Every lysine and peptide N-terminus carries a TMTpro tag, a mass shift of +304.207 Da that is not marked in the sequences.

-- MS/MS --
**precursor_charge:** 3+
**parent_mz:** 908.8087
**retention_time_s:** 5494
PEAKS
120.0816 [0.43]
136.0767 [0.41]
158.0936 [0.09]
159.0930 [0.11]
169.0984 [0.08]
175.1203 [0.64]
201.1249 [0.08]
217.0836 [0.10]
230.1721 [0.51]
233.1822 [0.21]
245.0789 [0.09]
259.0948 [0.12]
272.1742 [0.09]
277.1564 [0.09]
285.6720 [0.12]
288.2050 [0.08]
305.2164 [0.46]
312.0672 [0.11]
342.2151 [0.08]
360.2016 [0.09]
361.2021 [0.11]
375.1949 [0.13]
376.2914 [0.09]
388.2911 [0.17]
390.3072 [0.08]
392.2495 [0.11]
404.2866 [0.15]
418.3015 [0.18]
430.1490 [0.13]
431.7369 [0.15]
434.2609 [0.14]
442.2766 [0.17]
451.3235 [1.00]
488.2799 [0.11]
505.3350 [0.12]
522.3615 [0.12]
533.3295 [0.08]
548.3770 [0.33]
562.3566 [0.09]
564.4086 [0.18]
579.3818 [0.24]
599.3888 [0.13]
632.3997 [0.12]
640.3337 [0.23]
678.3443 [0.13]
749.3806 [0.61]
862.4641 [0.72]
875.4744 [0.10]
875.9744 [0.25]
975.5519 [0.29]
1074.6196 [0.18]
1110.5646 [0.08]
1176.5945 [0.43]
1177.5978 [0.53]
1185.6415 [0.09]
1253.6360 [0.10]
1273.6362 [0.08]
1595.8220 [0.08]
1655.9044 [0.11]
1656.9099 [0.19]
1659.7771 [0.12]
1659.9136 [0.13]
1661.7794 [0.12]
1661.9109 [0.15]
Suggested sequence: DSNGAILVYDVTDEDSFQK
Chance of being right: 90%
Modified residues: only the fixed ones
Theoretical neutral mass: 2723.3787 Da
Error: +9.4 ppm
Cleavages seen: 8 of 18
Source protein: Ras-related protein Rab-21 (Rab21, P35282)
Order taken from the database: D1-G4, Y9-V11, T12-F17
What each peak is:
| m/z | ion |
|---|---|
| 451.32 | y1 +K |
| 579.38 | y2 +Q |
| 1273.64 | y8 |
| 678.34 | b4 |
| 749.38 | b5 +A |
| 862.46 | b6 +I |
| 975.55 | b7 +L |
| 1074.62 | b8 +V |
| 562.36 | y2-NH3 |
| 392.25 | a1 |
| 120.08 | F immonium |
| 136.08 | Y immonium |
| 305.22 | intact tag |

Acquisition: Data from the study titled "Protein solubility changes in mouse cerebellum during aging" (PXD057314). The specimen is from Mus musculus. Experimental condition: run type: fraction series; material: cerebellum; fraction: 54. Enzymatic digestion was performed using trypsin. The instrument was Orbitrap Exploris 480, and the fragmentation method was HCD.